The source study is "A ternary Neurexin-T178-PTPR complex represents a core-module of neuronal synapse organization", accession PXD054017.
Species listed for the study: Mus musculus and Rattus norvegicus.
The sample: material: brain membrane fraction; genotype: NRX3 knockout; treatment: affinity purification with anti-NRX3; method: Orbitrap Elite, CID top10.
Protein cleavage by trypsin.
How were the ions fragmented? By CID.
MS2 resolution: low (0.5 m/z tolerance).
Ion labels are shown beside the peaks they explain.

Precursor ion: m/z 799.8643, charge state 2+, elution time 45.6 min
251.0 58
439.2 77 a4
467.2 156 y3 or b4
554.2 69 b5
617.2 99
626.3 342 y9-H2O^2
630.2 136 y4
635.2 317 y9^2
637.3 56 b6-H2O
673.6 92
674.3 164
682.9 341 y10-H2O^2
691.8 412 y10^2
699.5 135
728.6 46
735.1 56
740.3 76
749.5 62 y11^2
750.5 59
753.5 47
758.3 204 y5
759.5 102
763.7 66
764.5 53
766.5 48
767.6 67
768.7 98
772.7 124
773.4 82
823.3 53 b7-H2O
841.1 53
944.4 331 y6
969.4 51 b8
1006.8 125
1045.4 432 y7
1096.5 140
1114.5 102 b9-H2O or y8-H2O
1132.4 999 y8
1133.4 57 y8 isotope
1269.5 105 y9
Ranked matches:
  TDLHSTWQYYER, firm, 99%
Modifications: none; Theoretical neutral mass: 1597.7161 Da; Error: -1.3 ppm; Explained intensity: 71%